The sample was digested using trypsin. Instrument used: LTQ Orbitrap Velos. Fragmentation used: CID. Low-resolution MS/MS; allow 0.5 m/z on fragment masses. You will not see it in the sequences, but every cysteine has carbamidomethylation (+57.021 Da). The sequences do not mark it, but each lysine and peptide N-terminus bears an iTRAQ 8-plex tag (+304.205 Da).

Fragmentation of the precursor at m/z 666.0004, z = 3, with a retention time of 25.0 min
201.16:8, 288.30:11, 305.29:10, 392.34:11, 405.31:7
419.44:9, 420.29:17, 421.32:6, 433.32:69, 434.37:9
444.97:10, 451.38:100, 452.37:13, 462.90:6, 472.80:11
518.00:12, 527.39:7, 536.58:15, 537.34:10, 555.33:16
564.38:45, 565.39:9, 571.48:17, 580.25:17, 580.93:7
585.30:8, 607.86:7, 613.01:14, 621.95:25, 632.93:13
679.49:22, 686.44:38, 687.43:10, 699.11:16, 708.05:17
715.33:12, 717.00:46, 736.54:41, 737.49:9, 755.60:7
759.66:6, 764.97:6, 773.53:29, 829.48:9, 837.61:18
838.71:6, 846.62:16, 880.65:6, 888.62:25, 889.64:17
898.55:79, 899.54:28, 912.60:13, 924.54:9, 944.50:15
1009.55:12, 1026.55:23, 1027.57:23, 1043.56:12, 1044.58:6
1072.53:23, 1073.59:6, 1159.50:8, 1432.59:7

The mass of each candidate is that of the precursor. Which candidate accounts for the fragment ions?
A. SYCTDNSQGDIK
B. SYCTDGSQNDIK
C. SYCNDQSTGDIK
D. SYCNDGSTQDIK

Candidate C.

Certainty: 0.99
Annotated peaks:
* 392.34 = b(1)
* 419.44 = y(5)++
* 433.32 = y(1)-H2O
* 451.38 = y(1)
* 452.37 = y(1) M+1
* 462.90 = y(6)++
* 472.80 = b(5)++
* 518.00 = y(7)-H2O++
* 555.33 = b(2)
* 564.38 = y(2)
* 565.39 = y(2) M+1
* 571.48 = b(7)-H2O++
* 580.25 = b(7)++
* 621.95 = b(8)-H2O++
* 679.49 = y(3)
* 708.05 = b(10)-H2O++
* 715.33 = b(3)
* 717.00 = b(10)++
* 736.54 = y(4)
* 737.49 = y(4) M+1
* 773.53 = b(11)++
* 829.48 = b(4)
* 837.61 = y(5)
* 838.71 = y(5) M+1
* 924.54 = y(6)
* 944.50 = b(5)
* 1072.53 = b(6)
* 1073.59 = b(6) M+1
* 1159.50 = b(7)
* 1432.59 = b(10)